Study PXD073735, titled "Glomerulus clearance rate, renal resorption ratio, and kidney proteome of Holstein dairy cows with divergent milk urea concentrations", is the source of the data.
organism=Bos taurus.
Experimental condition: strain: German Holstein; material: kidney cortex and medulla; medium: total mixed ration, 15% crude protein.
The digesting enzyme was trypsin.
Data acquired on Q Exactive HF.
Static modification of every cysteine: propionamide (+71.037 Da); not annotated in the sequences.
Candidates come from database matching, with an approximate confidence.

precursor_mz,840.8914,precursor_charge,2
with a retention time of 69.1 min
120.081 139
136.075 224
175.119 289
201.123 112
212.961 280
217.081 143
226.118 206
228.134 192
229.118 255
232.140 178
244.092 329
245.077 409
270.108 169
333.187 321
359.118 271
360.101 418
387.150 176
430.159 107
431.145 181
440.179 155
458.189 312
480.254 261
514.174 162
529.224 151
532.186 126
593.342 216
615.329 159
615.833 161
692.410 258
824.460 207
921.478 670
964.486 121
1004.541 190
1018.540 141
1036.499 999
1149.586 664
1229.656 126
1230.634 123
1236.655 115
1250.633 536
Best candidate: DEN[+0.9840]ATLDGGDVLFTGR
Posterior probability: 0.98
PTMs: deamidation on N3; Chemical formula: C70H109N19O29; Explained intensity: 62%; Backbone bonds with an ion: 12 of 15; Species: Bos taurus
Peaks accounted for: 120.081 (imm(F)); 175.119 (y_1+); 201.123 (int(LD-CO)); 217.081 (a_2+); 229.118 (int(LD)); 232.140 (y_2+); 245.077 (b_2+); 333.187 (y_3+); 360.101 (b_3+); 431.145 (b_4+); 480.254 (y_4+); 514.174 (b_5-H2O+); 532.186 (b_5+); 593.342 (y_5+); 692.410 (y_6+); 921.478 (y_9+); 1036.499 (y_10+); 1149.586 (y_11+); 1250.633 (y_12+)